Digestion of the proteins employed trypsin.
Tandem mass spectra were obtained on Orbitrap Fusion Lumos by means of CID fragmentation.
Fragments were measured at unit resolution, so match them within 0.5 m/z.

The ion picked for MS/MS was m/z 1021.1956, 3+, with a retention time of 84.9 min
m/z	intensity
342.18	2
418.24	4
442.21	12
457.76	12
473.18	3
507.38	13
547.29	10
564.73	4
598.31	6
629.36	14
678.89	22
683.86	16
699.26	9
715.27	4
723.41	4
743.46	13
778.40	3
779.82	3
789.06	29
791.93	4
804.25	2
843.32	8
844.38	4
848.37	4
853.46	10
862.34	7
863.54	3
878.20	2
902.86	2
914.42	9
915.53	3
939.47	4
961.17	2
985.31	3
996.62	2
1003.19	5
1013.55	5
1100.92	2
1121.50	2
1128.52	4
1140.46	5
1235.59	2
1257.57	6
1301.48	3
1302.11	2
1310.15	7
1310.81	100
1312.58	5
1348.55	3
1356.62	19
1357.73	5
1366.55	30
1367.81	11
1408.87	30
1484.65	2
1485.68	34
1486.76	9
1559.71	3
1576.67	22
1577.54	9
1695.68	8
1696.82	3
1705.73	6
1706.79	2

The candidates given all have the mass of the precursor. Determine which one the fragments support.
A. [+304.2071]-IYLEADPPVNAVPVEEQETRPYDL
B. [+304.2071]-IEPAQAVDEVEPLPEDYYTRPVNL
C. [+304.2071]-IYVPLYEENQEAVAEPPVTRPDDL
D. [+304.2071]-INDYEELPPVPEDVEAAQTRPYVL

B
Compare the matched b and y ions: 2 for A, 25 for B, 2 for C and 3 for D.

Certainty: near certain
Peak labels:
  442.21 y4
  598.31 y5
  699.26 y6
  862.34 y7
  1140.46 y9
  1366.55 y11
  683.86 y11(2+)
  1576.67 y13
  789.06 y13(2+)
  1705.73 y14
  853.46 y14(2+)
  902.86 y15(2+)
  418.24 b1
  547.29 b2
  715.27 b4
  843.32 b5
  914.42 b6
  457.76 b6(2+)
  1013.55 b7
  507.38 b7(2+)
  1128.52 b8
  1257.57 b9
  629.36 b9(2+)
  1356.62 b10
  678.89 b10(2+)
  1485.68 b11
  743.46 b11(2+)
  791.93 b12(2+)
  1695.68 b13
  848.37 b13(2+)
  1310.81 b20(2+)
  1408.87 b22(2+)
  1348.55 y11-18
  1559.71 y13-17
  779.82 y13-18(2+)
  915.53 b6 M+1
  1357.73 b10 M+1
  1486.76 b11 M+1
  1577.54 y13 M+1
  1696.82 b13 M+1
  1706.79 y14 M+1